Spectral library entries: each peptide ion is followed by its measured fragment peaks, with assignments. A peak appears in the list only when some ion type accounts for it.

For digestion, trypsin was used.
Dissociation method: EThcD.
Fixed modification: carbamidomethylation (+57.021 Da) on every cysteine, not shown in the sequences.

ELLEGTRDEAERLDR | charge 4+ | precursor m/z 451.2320
175.119 ... 37 = y1; 338.207 ... 24 = b3-H2O; 390.699 ... 27 = y13^4; 439.888 ... 94 = y11^3; 446.729 ... 81 = parent-H2O^4
446.980 ... 100 = parent-H2O^4 iso1; 482.903 ... 74 = y12^3; 520.598 ... 42 = y13^3; 572.285 ... 30 = z9^2; 660.356 ... 24 = c6
708.858 ... 29 = c12^2; 715.841 ... 24 = z12^2; 822.912 ... 46 = c14^2; 823.414 ... 61 = c14^2 iso1; 872.438 ... 51 = z7
931.484 ... 39 = c8
Reliability: very high, 99%